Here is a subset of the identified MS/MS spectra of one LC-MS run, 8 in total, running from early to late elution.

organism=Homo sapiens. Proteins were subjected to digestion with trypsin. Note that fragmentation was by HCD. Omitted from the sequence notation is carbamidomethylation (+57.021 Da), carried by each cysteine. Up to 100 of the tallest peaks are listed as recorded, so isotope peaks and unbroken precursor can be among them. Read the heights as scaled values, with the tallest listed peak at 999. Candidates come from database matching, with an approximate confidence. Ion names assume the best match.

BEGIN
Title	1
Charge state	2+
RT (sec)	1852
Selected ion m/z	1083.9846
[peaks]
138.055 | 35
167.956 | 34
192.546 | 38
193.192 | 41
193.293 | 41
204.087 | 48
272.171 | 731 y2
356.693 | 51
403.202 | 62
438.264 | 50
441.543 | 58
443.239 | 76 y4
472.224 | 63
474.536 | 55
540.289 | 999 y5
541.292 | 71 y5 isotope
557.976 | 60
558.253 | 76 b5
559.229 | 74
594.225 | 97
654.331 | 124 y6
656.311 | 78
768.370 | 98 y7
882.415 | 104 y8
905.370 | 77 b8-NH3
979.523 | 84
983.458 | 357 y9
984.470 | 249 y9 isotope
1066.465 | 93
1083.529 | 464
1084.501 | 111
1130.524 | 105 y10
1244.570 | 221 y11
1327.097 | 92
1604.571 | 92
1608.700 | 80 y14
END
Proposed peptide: LNSQDSYNNFTNNNPGNPR at M+1 [strong, 90%]
Residues whose order the peaks leave open: L1-D5, S6-N8, G16-N17, P18-R19

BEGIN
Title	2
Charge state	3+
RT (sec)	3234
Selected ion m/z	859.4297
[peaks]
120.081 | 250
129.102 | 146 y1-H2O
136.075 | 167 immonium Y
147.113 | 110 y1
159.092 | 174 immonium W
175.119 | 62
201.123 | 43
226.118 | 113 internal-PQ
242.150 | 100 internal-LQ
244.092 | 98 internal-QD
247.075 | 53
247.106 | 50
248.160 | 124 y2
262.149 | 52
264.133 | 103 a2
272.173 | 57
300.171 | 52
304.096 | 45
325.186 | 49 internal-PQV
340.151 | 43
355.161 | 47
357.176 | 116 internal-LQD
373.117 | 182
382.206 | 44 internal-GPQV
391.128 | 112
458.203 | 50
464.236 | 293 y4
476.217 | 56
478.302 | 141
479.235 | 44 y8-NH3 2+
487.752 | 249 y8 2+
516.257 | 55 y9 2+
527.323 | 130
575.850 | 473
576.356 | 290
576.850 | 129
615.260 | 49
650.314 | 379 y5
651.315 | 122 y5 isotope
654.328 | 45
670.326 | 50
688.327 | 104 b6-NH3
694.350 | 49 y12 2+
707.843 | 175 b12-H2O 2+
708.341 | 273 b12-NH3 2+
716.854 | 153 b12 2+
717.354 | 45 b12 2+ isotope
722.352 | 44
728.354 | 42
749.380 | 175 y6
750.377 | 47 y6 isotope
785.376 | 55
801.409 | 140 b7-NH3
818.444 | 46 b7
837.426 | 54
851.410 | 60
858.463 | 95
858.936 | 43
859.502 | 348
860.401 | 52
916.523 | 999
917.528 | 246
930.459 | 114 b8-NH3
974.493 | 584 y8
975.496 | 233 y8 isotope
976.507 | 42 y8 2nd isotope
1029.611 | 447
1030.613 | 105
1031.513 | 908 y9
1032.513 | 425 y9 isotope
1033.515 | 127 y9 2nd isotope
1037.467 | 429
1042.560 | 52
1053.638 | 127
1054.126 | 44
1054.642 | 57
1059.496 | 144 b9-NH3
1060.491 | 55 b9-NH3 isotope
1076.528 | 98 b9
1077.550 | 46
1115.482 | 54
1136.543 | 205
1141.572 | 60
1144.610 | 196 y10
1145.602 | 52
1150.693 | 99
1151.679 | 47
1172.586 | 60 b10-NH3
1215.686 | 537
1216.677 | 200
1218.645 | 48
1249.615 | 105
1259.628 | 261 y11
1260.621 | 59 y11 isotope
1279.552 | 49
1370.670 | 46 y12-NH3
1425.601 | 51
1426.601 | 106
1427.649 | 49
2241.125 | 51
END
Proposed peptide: QYGDKIIEELQDLGPQVWSETK [very strong, 99%]
Residues whose order the peaks leave open: Q1-I7, P15-Q16, S19-E20

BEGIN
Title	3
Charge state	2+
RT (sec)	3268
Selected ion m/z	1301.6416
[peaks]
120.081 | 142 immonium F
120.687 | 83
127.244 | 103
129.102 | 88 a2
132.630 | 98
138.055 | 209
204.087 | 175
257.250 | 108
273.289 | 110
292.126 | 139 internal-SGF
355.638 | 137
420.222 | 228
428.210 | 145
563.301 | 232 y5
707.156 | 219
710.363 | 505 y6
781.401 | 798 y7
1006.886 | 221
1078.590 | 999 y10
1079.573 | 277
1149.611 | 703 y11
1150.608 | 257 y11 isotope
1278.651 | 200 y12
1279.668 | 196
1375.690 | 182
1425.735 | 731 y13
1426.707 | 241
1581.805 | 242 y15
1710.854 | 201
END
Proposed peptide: GVSGFIDSEQGVFEAPTVAFSSLEK at M+1 [strong, 90%]
Residues whose order the peaks leave open: G1-Q10, G11-V12, P16-V18, S21-K25

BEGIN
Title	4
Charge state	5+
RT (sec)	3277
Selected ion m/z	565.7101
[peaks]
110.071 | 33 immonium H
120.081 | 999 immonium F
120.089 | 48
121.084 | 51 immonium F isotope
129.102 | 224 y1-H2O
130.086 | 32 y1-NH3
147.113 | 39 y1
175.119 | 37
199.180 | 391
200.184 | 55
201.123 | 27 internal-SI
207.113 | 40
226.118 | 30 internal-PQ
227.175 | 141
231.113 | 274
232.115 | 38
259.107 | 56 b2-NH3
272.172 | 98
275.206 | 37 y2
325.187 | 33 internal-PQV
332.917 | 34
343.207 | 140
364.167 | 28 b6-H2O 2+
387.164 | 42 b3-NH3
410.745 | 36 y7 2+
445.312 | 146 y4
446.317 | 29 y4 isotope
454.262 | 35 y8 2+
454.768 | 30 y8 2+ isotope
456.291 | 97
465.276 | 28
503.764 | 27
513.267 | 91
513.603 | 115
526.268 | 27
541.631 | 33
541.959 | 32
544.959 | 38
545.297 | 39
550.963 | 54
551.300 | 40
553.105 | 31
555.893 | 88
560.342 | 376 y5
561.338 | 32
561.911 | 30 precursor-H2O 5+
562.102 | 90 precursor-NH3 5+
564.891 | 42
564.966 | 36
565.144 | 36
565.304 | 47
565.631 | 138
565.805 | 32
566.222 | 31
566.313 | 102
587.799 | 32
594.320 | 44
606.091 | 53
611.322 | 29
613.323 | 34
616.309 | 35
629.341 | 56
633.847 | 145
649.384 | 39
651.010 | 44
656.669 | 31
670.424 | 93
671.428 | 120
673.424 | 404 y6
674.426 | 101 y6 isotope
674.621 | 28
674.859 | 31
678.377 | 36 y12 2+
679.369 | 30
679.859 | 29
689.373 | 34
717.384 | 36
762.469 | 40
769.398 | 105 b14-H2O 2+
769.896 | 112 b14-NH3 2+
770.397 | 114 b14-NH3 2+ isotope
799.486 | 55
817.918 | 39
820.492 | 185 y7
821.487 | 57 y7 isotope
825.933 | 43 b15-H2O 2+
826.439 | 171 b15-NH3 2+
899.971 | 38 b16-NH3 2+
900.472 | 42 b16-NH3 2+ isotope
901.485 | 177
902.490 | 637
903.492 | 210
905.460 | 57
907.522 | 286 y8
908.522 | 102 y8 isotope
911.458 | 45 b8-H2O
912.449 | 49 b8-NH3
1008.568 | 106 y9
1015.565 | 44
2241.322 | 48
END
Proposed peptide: QFQFGHALKPQVSSIFTSFLDGLKK at M+1 [strong, 90%]
Residues whose order the peaks leave open: Q1-S13, S14-F16, G22-L23

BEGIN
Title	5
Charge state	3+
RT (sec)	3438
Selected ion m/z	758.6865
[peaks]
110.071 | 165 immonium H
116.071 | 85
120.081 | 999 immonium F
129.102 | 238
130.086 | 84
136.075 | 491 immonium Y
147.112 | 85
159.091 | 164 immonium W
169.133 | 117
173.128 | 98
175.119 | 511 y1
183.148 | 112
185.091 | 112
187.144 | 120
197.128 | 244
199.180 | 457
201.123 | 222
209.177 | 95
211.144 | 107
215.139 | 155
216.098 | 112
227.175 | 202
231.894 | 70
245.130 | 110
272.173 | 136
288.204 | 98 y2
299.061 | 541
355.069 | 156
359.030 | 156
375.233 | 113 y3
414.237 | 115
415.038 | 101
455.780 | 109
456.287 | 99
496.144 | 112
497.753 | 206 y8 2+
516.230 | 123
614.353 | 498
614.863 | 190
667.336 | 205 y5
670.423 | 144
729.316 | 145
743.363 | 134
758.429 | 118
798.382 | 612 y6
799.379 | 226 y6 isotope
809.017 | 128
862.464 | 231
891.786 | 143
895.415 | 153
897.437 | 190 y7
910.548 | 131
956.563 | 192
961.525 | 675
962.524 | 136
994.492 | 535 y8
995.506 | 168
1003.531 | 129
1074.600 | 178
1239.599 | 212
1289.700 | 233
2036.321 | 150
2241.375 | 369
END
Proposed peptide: VNWHDFAFFDPVMYESLR at M+1 [strong, 85%] or VN[Deamidated]WHDFAFFDPVMYESLR [very weak, 5%]
Residues whose order the peaks leave open: V1-D10, Y14-E15

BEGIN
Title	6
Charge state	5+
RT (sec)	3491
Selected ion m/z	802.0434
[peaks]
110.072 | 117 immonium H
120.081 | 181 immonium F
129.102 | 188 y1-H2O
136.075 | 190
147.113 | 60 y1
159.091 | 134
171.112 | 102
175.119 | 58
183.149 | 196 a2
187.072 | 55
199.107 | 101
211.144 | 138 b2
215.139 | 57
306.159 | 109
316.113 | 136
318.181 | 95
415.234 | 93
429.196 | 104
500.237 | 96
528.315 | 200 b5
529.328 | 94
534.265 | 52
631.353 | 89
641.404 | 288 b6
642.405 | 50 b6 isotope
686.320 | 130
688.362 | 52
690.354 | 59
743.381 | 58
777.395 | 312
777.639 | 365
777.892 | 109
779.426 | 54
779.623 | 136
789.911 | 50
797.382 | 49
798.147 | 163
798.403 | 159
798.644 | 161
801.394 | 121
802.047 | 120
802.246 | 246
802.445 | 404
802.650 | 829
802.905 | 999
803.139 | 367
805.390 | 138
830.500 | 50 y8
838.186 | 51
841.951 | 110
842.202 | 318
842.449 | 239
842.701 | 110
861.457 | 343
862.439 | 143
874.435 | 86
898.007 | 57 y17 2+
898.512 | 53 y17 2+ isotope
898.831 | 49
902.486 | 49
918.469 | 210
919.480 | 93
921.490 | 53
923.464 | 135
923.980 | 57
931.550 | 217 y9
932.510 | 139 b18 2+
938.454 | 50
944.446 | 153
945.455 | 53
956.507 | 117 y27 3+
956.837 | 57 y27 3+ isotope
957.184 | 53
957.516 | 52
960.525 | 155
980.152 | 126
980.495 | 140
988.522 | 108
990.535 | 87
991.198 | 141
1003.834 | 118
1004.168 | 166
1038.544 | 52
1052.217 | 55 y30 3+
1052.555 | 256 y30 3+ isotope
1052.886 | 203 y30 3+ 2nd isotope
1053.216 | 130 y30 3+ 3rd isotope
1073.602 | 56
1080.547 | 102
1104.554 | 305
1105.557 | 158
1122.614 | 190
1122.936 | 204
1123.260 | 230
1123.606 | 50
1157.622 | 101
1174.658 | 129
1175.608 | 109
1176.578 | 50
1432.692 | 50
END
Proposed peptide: IPIGFIPLGETSSLSHTLFAESGNKVQHITDATLAIVK at M+1 [strong, 90%]
Residues whose order the peaks leave open: I1-P2, I3-F5, P7-L8, G9-T11, S12-L18, F19-E21, S22-I29, D31-V37

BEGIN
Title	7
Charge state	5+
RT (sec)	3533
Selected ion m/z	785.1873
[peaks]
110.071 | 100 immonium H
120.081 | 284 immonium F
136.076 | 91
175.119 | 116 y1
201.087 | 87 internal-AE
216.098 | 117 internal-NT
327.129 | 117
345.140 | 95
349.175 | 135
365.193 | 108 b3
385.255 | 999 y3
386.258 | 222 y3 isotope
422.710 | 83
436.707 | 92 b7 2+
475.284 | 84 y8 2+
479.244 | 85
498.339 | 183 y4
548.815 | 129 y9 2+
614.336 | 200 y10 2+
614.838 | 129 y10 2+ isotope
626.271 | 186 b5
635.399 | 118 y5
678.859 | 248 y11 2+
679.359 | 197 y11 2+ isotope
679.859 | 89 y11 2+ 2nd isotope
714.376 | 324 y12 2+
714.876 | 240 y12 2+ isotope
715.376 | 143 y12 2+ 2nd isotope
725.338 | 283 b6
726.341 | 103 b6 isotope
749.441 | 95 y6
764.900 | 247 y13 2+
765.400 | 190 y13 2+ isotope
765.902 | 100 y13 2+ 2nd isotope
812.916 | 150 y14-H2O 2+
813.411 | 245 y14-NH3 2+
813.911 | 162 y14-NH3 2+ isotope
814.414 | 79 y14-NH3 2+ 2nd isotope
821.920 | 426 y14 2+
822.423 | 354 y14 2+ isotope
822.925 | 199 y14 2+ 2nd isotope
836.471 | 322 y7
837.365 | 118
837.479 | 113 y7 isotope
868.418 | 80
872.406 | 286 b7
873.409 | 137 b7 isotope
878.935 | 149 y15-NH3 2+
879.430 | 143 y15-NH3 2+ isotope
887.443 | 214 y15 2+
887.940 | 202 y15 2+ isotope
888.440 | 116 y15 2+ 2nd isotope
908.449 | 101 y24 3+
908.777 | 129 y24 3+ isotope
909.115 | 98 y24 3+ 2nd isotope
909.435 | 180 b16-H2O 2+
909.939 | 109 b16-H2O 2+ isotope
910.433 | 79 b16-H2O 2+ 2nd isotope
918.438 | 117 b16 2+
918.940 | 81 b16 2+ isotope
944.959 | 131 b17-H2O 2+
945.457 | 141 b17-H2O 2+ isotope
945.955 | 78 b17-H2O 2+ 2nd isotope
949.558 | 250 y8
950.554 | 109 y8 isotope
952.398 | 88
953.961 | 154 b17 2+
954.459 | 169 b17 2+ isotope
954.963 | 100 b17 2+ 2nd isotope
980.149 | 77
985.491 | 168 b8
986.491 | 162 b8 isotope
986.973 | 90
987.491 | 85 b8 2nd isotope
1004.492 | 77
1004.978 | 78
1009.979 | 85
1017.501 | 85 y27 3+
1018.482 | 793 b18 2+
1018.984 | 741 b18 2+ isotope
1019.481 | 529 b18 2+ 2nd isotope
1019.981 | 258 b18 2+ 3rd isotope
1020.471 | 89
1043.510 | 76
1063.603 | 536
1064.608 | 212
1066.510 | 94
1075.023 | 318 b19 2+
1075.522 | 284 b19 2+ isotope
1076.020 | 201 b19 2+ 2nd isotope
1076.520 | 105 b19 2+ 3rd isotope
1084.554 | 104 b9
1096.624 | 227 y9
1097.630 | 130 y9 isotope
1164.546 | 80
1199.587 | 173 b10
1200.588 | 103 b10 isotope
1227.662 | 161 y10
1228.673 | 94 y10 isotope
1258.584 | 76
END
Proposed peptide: NLHNM[Oxidation]VFIVDPAHETTAELMNTAEMFLSNHIPLR [very strong, 99%]
Residues whose order the peaks leave open: N1-H3, N4-M5, P11-T16, P32-L33

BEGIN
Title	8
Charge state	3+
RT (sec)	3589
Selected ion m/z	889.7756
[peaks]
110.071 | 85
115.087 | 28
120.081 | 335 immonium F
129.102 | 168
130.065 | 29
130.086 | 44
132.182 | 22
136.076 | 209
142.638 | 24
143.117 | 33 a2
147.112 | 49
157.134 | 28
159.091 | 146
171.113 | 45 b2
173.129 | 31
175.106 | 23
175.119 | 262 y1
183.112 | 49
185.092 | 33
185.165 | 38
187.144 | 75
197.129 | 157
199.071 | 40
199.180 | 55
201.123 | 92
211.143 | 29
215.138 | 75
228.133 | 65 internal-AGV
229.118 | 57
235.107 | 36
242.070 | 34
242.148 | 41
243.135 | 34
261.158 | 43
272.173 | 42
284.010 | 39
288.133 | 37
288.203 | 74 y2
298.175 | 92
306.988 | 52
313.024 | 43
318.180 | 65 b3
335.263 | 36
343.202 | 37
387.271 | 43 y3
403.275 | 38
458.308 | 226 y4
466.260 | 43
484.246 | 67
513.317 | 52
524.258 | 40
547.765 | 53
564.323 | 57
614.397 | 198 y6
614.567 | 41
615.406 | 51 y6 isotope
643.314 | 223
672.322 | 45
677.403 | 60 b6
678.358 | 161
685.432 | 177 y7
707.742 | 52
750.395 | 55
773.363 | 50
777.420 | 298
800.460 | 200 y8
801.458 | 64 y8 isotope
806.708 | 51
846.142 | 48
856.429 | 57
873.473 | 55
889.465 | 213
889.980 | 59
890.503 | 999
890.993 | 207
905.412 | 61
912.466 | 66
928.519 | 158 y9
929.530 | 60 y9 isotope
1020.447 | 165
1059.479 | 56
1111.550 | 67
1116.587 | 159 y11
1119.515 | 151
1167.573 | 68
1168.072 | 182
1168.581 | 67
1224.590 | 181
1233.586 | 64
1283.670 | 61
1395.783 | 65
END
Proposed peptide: IGFIFVVNDSEDVDGMQDAGVAVLR at M+1 [strong, 85%]
Residues whose order the peaks leave open: I1-G2, I4-V6, V7-D14, G15-M16, G20-V21